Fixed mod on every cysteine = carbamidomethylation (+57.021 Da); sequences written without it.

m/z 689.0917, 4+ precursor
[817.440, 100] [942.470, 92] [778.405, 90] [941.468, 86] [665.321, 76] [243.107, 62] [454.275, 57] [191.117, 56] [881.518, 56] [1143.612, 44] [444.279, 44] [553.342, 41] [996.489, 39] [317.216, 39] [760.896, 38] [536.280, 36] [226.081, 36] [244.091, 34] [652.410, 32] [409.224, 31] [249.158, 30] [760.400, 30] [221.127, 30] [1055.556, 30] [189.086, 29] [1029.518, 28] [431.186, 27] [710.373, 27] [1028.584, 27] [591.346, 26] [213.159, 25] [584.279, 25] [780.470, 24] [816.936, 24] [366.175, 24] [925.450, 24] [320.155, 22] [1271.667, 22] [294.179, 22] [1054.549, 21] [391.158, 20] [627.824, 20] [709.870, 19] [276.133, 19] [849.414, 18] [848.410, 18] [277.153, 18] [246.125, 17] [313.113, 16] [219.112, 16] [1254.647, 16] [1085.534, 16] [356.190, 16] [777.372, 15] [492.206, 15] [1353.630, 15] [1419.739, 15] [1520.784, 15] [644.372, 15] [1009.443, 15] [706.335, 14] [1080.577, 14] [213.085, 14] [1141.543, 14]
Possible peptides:
1. AFDLHPPFAVEEQKDPDPEFPTVK [good]
Modified residues: none
Chemical formula: C128H185N29O39
Mass error: -0.3 ppm
Intensity explained: 23%
Backbone bonds with an ion: 9 of 23
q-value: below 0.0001
Stretches of unproven order: A1-F2, D3-H5, P6-F8, V10-E12, Q13-D15, P16-D17, P18-E19, P21-K24
Fragment assignments: 444.279 = y4, 591.346 = y5, 817.440 = y7, 409.224 = y7++, 1029.518 = y9, 1085.534 = y19++, 219.112 = b2, 584.279 = b5, 925.450 = b8, 996.489 = b9, 1353.630 = b12, 627.824 = y11-H2O++, 191.117 = a2, 366.175 = int. DLH
Likely also present: VLNESYAACLYLENQFK [z=3] - 213.159 = b2, 294.179 = y2, 536.280 = y4, 665.321 = y5, 706.335 = b6, 777.372 = b7, 778.405 = y6, 848.410 = b8, 941.468 = y7, 1054.549 = y8

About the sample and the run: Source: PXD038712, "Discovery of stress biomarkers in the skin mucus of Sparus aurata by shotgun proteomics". The sample originates from Sparus aurata. The sample: material: skin mucus; treatment: hypoxia. The protein sample was treated with trypsin for digestion. MS/MS acquired on Q Exactive.